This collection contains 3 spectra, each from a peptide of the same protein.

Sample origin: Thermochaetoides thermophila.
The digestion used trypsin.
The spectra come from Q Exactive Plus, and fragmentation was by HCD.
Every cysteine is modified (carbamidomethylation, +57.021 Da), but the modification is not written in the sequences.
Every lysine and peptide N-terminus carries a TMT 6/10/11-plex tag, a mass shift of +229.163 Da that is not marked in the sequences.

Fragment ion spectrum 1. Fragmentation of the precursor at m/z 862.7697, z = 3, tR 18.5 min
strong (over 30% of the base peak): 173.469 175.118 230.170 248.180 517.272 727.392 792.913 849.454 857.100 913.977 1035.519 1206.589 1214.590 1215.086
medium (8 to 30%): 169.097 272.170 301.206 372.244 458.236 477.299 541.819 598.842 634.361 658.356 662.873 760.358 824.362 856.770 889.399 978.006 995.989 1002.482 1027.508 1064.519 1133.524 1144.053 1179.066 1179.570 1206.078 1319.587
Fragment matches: 175.118: y1; 517.272: y4; 760.358: y6; 889.399: y7; 1002.482: y8; 1133.524: y9; 1319.587: y11; 995.989: y15^2+; 1064.519: y16^2+; 301.206: b1; 372.244: b2; 477.299: b5^2+; 541.819: b6^2+; 598.842: b7^2+; 634.361: b8^2+; 662.873: b9^2+; 727.392: b10^2+; 792.913: b11^2+; 849.454: b12^2+; 913.977: b13^2+; 978.006: b14^2+; 1035.519: b15^2+; 1206.589: b18^2+; 856.770: precursor-H2O^3+; 857.100: precursor-NH3^3+; 230.170: tag ion
Ranked matches:
* AASHKENAGEMLEQDLNDR (99%)

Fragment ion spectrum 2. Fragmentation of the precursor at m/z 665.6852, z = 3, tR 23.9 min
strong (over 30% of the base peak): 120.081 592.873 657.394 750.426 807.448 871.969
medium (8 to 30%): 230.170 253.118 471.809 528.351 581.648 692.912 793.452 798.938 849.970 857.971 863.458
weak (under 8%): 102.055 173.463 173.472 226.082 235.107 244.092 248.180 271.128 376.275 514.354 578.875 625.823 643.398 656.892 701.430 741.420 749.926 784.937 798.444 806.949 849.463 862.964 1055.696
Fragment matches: 253.118: y2; 471.809: b4^2+; 1055.696: b5; 528.351: b5^2+; 592.873: b6^2+; 657.394: b7^2+; 692.912: b8^2+; 750.426: b9^2+; 807.448: b10^2+; 871.969: b11^2+; 235.107: y2-H2O; 741.420: b9-H2O^2+; 798.444: b10-H2O^2+; 798.938: b10-NH3^2+; 862.964: b11-H2O^2+; 863.458: b11-NH3^2+; 226.082: int(NE-H2O); 244.092: int(NE); 102.055: imm. E; 120.081: imm. F; 230.170: tag ion
Ranked matches:
* IKNQIEEADNEFS (99%)

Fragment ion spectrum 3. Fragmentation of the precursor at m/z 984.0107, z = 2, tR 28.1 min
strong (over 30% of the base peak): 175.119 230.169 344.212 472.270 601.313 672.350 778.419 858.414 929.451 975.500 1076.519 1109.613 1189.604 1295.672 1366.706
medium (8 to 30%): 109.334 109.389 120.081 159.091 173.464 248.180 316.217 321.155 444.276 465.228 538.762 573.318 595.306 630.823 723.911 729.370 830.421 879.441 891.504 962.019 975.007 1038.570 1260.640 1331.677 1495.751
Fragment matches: 175.119: y1; 778.419: y7; 891.504: y8; 1038.570: y9; 1109.613: y10; 1295.672: y12; 1366.706: y13; 1495.751: y14; 344.212: b1; 472.270: b2; 601.313: b3; 672.350: b4; 729.370: b5; 858.414: b6; 929.451: b7; 1076.519: b8; 1189.604: b9; 1260.640: b10; 1331.677: b11; 321.155: y2-NH3; 316.217: a1; 444.276: a2; 573.318: a3; 830.421: a6; 975.007: precursor-H2O^2+; 975.500: precursor-NH3^2+; 120.081: imm. F; 230.169: tag ion
Ranked matches:
* NQEAGEAFIAAANIYR (99%)

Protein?
Vesicular-fusion protein sec17-like protein (CTHT_0008760, G0S051, Chaetomium thermophilum).

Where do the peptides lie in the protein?
NQEAGEAFIAAANIYR (52-67), AASHKENAGEMLEQDLNDR (115-133), IKNQIEEADNEFS (279-291).

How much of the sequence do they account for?
48 of 291 residues (16%).